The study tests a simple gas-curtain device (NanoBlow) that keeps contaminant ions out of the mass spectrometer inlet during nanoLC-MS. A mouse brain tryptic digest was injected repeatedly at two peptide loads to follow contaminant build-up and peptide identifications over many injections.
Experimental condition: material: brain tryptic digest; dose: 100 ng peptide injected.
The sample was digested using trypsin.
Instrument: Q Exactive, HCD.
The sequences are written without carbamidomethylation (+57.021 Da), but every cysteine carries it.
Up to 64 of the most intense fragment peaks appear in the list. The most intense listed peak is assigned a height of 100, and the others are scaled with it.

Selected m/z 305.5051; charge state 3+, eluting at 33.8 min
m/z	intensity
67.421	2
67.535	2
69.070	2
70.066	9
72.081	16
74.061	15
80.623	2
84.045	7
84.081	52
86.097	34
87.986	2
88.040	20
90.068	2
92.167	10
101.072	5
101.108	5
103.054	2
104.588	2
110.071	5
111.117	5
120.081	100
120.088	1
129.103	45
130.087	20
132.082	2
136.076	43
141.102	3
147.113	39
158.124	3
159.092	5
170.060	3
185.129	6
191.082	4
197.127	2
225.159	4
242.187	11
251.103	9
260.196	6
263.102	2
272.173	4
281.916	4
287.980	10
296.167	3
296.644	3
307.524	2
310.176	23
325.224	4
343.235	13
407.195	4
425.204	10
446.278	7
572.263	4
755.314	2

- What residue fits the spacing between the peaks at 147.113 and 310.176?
  With a residue mass of 163.063, tyrosine (Y) matches the gap of 163.063.

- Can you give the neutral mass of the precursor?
  Evaluating 3 × (m/z − 1.00728) gives 913.493 Da.

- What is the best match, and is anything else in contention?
  1) KLTFDYK, 0.99

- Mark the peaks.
  147.113,y1 +K
74.061,y1²⁺
310.176,y2 +Y
425.204,y3 +D
242.187,b2 +KL
343.235,b3 +T
129.103,y1-H2O
130.087,y1-NH3
407.195,y3-H2O
225.159,b2-NH3
325.224,b3-H2O
101.108,a1
263.102,int. FD
84.081,immonium K-NH3
86.097,immonium L/I
88.040,immonium D
120.081,immonium F
136.076,immonium Y

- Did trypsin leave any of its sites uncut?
  Missed after K1; count 1.